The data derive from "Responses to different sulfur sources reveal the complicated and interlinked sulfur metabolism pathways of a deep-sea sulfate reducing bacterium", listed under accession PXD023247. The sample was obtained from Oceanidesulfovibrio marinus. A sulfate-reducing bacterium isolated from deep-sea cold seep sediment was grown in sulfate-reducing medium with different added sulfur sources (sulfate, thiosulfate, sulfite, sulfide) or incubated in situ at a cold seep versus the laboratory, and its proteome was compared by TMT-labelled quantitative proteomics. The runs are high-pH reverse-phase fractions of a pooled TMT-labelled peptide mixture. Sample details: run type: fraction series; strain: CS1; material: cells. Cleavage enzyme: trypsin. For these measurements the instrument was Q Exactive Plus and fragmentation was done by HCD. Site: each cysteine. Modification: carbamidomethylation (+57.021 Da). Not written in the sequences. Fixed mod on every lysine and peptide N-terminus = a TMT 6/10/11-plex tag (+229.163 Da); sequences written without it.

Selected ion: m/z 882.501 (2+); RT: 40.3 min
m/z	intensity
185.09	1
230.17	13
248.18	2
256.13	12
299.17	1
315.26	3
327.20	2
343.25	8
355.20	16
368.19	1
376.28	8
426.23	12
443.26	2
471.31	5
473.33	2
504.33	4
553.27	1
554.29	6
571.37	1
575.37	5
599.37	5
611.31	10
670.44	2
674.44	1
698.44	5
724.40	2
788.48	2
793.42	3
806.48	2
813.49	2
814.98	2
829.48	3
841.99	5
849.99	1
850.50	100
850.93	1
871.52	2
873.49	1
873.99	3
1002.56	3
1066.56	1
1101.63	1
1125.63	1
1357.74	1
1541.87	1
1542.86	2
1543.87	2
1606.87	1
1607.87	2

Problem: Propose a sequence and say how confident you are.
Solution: LQQVMM[+15.9949]NVAQK (confidence 0.95)

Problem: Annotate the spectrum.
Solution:
230.17: cleaved tag
299.17: int VAQ
315.26: a1
343.25: b1
376.28: y1
471.31: b2
504.33: y2
571.37: a3
575.37: y3
599.37: b3
670.44: a4
674.44: y4
698.44: b4
788.48: y5
829.48: b5
850.50: precursor-CH4SO++
871.52: y6-CH4SO
873.49: precursor-H2O++
873.99: precursor-NH3++
1002.56: y7-CH4SO
1066.56: y7
1101.63: y8-CH4SO
1125.63: b8-CH4SO
1357.74: y10-CH4SO

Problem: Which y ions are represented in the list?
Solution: y1, y2, y3, y4, y5 and y7.